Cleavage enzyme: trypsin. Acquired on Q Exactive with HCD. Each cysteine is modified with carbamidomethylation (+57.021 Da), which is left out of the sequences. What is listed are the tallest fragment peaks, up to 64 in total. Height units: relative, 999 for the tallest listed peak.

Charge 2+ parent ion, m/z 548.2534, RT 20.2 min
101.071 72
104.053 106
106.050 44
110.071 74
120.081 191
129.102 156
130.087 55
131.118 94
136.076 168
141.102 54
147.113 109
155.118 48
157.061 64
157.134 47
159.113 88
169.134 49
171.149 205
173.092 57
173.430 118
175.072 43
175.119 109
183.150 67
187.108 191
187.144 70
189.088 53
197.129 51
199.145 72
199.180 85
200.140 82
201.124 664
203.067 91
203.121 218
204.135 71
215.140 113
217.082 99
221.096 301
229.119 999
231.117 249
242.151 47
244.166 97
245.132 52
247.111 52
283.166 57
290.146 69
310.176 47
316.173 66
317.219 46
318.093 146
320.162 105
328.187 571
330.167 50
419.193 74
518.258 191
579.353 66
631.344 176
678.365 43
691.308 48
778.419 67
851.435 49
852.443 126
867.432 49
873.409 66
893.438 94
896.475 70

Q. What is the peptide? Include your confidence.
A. SDDFLVEDR
Confidence in the match: firm

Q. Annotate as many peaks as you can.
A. [(120.08, "Imm-F"), (175.07, "a2"), (175.12, "y1"), (203.07, "b2"), (290.15, "y2"), (316.17, "y5++"), (318.09, "b3"), (419.19, "y3"), (518.26, "y4"), (631.34, "y5"), (778.42, "y6"), (893.44, "y7")]

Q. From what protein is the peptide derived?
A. Uncharacterized protein At2g04170 (At2g04170, Q9SHS6), residues 352 to 360 (other genes whose proteins hold it: 21).

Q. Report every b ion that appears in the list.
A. b2 and b3.

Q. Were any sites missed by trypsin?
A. No, none.